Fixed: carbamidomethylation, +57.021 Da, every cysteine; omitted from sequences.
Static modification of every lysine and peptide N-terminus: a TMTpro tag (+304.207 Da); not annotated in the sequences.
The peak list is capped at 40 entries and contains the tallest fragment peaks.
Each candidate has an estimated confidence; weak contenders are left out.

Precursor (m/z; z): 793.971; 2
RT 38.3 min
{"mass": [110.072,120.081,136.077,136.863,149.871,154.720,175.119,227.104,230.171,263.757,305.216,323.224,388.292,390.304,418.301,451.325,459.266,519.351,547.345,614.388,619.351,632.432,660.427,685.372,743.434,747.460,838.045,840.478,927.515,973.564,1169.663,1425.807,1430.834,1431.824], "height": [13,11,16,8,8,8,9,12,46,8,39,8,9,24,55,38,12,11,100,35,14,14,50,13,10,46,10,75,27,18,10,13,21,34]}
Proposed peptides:
- IEISPEYK (prob. 0.99)
Mods: only the fixed ones; Calculated mass: 1585.9213 Da; Matched intensity: 70%; Bond coverage: 7 of 7; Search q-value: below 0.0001; Stretches of unproven order: none
Fragment matches:
m/z 451.325: y1
m/z 614.388: y2
m/z 743.434: y3
m/z 840.478: y4
m/z 927.515: y5
m/z 1169.663: y7
m/z 418.301: b1
m/z 547.345: b2
m/z 660.427: b3
m/z 747.460: b4
m/z 973.564: b6
m/z 390.304: a1
m/z 519.351: a2
m/z 632.432: a3
m/z 227.104: int. PE
m/z 136.077: Imm-Y
m/z 305.216: whole tag

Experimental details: The biological source of the sample is Mus musculus. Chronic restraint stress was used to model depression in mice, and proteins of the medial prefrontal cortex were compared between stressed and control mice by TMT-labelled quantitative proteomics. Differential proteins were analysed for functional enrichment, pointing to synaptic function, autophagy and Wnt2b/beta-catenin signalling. Enzyme: trypsin. Spectra were acquired on Orbitrap Fusion Lumos.